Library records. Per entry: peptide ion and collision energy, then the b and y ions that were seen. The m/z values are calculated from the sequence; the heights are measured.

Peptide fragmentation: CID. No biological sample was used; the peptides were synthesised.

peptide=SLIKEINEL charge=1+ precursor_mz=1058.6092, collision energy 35
314.207; I=4 = b3
442.302; I=6 = b4
488.271; I=1 = y4
571.345; I=37 = b5
617.314; I=1 = y5
684.429; I=87 = b6
745.409; I=54 = y6
798.472; I=33 = b7
858.493; I=30 = y7
927.515; I=100 = b8

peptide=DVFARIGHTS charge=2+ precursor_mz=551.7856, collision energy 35
207.098; I=7 = y2
215.103; I=10 = b2
344.156; I=7 = y3
362.171; I=10 = b3
371.204; I=3 = y7++
401.178; I=9 = y4
433.208; I=4 = b4
444.738; I=84 = y8++
448.741; I=74 = b8++
494.272; I=26 = y9++
499.264; I=100 = b9++
514.262; I=12 = y5
589.309; I=20 = b5
670.363; I=16 = y6
702.393; I=19 = b6
741.400; I=33 = y7
759.415; I=27 = b7
888.469; I=49 = y8
896.474; I=32 = b8
997.521; I=1 = b9

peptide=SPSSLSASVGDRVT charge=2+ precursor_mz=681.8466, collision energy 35
219.134; I=1 = y2
272.124; I=3 = b3
359.156; I=4 = b4
367.196; I=2 = y7++
375.235; I=9 = y3
446.230; I=1 = y9++
472.240; I=16 = b5
490.262; I=13 = y4
502.772; I=2 = y10++
546.288; I=3 = y11++
547.283; I=67 = y5
559.272; I=9 = b6
572.783; I=24 = b12++
589.804; I=4 = y12++
622.318; I=100 = b13++
630.309; I=11 = b7
638.331; I=12 = y13++
646.352; I=29 = y6
717.341; I=7 = b8
733.384; I=50 = y7
804.421; I=44 = y8
816.410; I=13 = b9
873.431; I=8 = b10
891.453; I=81 = y9
988.458; I=5 = b11
1004.537; I=14 = y10
1091.569; I=9 = y11
1144.559; I=7 = b12
1178.601; I=7 = y12

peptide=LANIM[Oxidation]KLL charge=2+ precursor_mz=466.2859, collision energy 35
132.102; I=3 = y1
185.128; I=18 = b2
245.186; I=8 = y2
299.171; I=11 = b3
317.204; I=2 = y5++
344.197; I=8 = b6++
373.281; I=6 = y3
374.225; I=29 = y6++
400.739; I=100 = b7++
409.744; I=18 = y7++
412.255; I=12 = b4
520.316; I=25 = y4
559.291; I=6 = b5
633.400; I=15 = y5
687.386; I=23 = b6
747.443; I=58 = y6
800.470; I=80 = b7
818.480; I=9 = y7

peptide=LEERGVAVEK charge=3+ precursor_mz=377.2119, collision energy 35
147.113; I=2 = y1
243.134; I=11 = b2
342.687; I=3 = b6++
444.251; I=100 = y8++
446.261; I=9 = y4
508.772; I=84 = y9++
684.367; I=1 = b6

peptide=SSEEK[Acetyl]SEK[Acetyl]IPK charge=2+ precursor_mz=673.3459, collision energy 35
244.166; I=50 = y2
304.114; I=1 = b3
357.250; I=15 = y3
433.157; I=4 = b4
457.271; I=1 = y7++
521.793; I=5 = y8++
527.355; I=12 = y4
586.314; I=10 = y9++
603.262; I=17 = b5
629.830; I=2 = y10++
656.398; I=13 = y5
690.294; I=3 = b6
743.430; I=44 = y6
819.337; I=4 = b7
913.535; I=18 = y7
989.442; I=18 = b8
1042.578; I=9 = y8
1102.526; I=100 = b9
1171.620; I=1 = y9
1199.579; I=2 = b10

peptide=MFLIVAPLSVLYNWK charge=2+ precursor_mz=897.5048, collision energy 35
279.116; I=4 = b2
333.192; I=1 = y2
392.200; I=12 = b3
447.235; I=6 = y3
505.284; I=10 = b4
511.787; I=2 = y8++
560.313; I=1 = y9++
595.832; I=1 = y10++
604.353; I=13 = b5
610.298; I=10 = y4
675.390; I=30 = b6
701.908; I=1 = y12++
723.382; I=10 = y5
758.450; I=3 = y13++
772.443; I=1 = b7
822.451; I=7 = y6
831.984; I=2 = y14++
885.527; I=4 = b8
909.483; I=6 = y7
972.559; I=3 = b9
1022.567; I=2 = y8
1071.627; I=5 = b10
1119.620; I=100 = y9
1184.711; I=9 = b11
1190.657; I=66 = y10
1289.725; I=44 = y11
1347.775; I=6 = b12
1402.809; I=9 = y12
1461.817; I=3 = b13
1515.893; I=2 = y13
1647.897; I=2 = b14

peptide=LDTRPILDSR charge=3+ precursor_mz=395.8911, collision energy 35
229.118; I=24 = b2
243.637; I=1 = b4++
245.635; I=3 = y4++
262.151; I=32 = y2
292.164; I=2 = b5++
348.706; I=7 = b6++
350.703; I=4 = y6++
377.178; I=16 = y3
405.248; I=4 = b7++
428.754; I=4 = y7++
462.761; I=12 = b8++
479.277; I=100 = y8++
486.267; I=3 = b4
490.262; I=11 = y4
536.791; I=59 = y9++
696.404; I=11 = b6

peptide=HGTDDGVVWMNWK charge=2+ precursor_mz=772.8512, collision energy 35
296.135; I=4 = b3
333.192; I=11 = y2
411.162; I=14 = b4
432.215; I=3 = y6++
447.235; I=16 = y3
484.217; I=2 = b9++
526.189; I=39 = b5
578.276; I=27 = y4
583.211; I=3 = b6
625.287; I=1 = y10++
682.279; I=33 = b7
699.798; I=10 = b12++
704.322; I=2 = y12++
764.355; I=100 = y5
781.348; I=31 = b8
863.423; I=40 = y6
962.492; I=5 = y7
967.427; I=28 = b9
1019.513; I=61 = y8
1098.467; I=27 = b10
1134.540; I=27 = y9
1212.510; I=28 = b11
1249.567; I=13 = y10
1350.615; I=31 = y11
1398.590; I=12 = b12
1407.636; I=36 = y12

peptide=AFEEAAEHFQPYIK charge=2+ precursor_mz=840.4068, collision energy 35
260.197; I=4 = y2
348.155; I=2 = b3
423.260; I=5 = y3
466.753; I=1 = y7++
477.198; I=7 = b4
516.725; I=2 = b9++
520.313; I=67 = y4
531.274; I=2 = y8++
548.235; I=4 = b5
566.793; I=2 = y9++
580.754; I=4 = b10++
602.311; I=5 = y10++
619.272; I=6 = b6
629.280; I=8 = b11++
648.372; I=5 = y5
666.833; I=12 = y11++
710.812; I=9 = b12++
731.354; I=15 = y12++
748.315; I=8 = b7
767.354; I=8 = b13++
795.440; I=21 = y6
804.888; I=12 = y13++
885.374; I=15 = b8
932.499; I=23 = y7
1032.442; I=21 = b9
1061.542; I=15 = y8
1132.579; I=19 = y9
1160.501; I=100 = b10
1203.616; I=10 = y10
1257.553; I=2 = b11
1332.658; I=3 = y11
1420.617; I=13 = b12
1461.701; I=2 = y12
1533.701; I=17 = b13

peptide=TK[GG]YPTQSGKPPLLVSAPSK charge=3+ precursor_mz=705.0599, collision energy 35
254.132; I=1 = b3++
331.198; I=8 = y3
344.193; I=19 = b2
402.235; I=3 = y4
417.211; I=2 = b6++
456.282; I=3 = y9++
460.727; I=1 = b7++
489.267; I=10 = y5
504.808; I=53 = y10++
507.256; I=32 = b3
553.285; I=3 = b9++
568.856; I=2 = y11++
588.335; I=6 = y6
597.366; I=4 = y12++
601.812; I=3 = b10++
604.309; I=3 = b4
640.882; I=23 = y13++
650.338; I=2 = b11++
755.435; I=5 = y15++
763.422; I=7 = b13++
803.962; I=100 = y16++
812.956; I=3 = b14++
814.503; I=3 = y8
833.415; I=8 = b6
856.473; I=2 = b15++
885.493; I=86 = y17++
891.991; I=7 = b16++
911.556; I=9 = y9
920.447; I=5 = b7
940.517; I=1 = b17++
977.469; I=8 = b8
984.033; I=2 = b18++
1006.562; I=3 = y18++
1008.609; I=58 = y10
1105.564; I=10 = b9
1193.725; I=1 = y12
1280.757; I=1 = y13

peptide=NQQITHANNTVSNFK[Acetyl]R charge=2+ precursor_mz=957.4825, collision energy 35
345.224; I=4 = y2
371.167; I=19 = b3
454.223; I=2 = b8++
484.251; I=12 = b4
492.293; I=7 = y3
585.299; I=5 = b5
606.336; I=12 = y4
665.337; I=11 = y11++
693.368; I=55 = y5
715.860; I=12 = y12++
722.358; I=15 = b6
772.402; I=7 = y13++
785.374; I=2 = b14++
792.436; I=18 = y6
793.395; I=38 = b7
836.432; I=19 = y14++
893.484; I=27 = y7
900.461; I=8 = y15++
907.438; I=13 = b8
1007.527; I=25 = y8
1021.481; I=11 = b9
1121.570; I=73 = y9
1122.529; I=26 = b10
1192.607; I=100 = y10
1221.597; I=22 = b11
1308.629; I=5 = b12
1329.666; I=85 = y11
1422.672; I=8 = b13
1430.714; I=90 = y12
1543.798; I=19 = y13
1569.740; I=6 = b14
1671.856; I=5 = y14
1739.846; I=9 = b15

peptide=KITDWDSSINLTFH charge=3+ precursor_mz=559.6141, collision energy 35
242.186; I=1 = b2
303.145; I=5 = y2
316.164; I=8 = y5++
343.234; I=2 = b3
372.706; I=8 = y6++
380.187; I=3 = b6++
404.193; I=31 = y3
416.222; I=5 = y7++
423.703; I=5 = b7++
458.261; I=18 = b4
459.738; I=7 = y8++
467.219; I=5 = b8++
517.277; I=24 = y4
523.761; I=17 = b9++
580.783; I=11 = b10++
610.291; I=2 = y10++
631.320; I=100 = y5
637.325; I=21 = b11++
644.340; I=5 = b5
667.804; I=1 = y11++
687.849; I=10 = b12++
718.328; I=2 = y12++
744.404; I=12 = y6
759.367; I=9 = b6
761.383; I=1 = b13++
774.870; I=1 = y13++
831.436; I=5 = y7
846.399; I=6 = b7
918.468; I=5 = y8
933.431; I=23 = b8
1046.515; I=7 = b9
1160.558; I=2 = b10

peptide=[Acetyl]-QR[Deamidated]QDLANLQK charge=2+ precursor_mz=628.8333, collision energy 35
275.171; I=10 = y2
328.162; I=4 = b2
388.255; I=18 = y3
401.227; I=1 = y7++
435.209; I=1 = b7++
456.220; I=7 = b3
465.256; I=3 = y8++
502.298; I=46 = y4
543.799; I=100 = y9++
555.781; I=5 = b9++
571.247; I=16 = b4
573.336; I=24 = y5
684.331; I=19 = b5
686.420; I=8 = y6
755.368; I=38 = b6
801.446; I=18 = y7
869.411; I=10 = b7
929.505; I=27 = y8
982.495; I=27 = b8
1086.590; I=15 = y9
1110.554; I=18 = b9